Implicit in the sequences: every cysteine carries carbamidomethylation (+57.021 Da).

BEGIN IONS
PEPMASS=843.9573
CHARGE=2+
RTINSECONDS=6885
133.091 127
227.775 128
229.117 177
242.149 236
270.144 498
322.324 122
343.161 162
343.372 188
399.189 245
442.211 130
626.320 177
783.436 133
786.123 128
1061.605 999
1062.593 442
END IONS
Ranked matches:
* [+27.9949]-AAVENLPTFLVELSR, toss-up
Measured neutral mass: 1685.900 Da
Fragment ions:
1061.605  y9
270.144  b3
399.189  b4
626.320  b6
242.149  a3
229.117  int. VE
343.161  int. VEN

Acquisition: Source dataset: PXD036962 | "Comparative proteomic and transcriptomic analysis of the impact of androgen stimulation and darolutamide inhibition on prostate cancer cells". This one is from Homo sapiens. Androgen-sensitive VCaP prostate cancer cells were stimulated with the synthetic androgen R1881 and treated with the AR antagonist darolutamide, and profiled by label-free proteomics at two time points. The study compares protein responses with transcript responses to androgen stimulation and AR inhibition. Conditions of this sample: strain: VCaP; material: prostate cancer cell line. Proteolysis: trypsin. Data were collected with HCD fragmentation on Q Exactive Plus.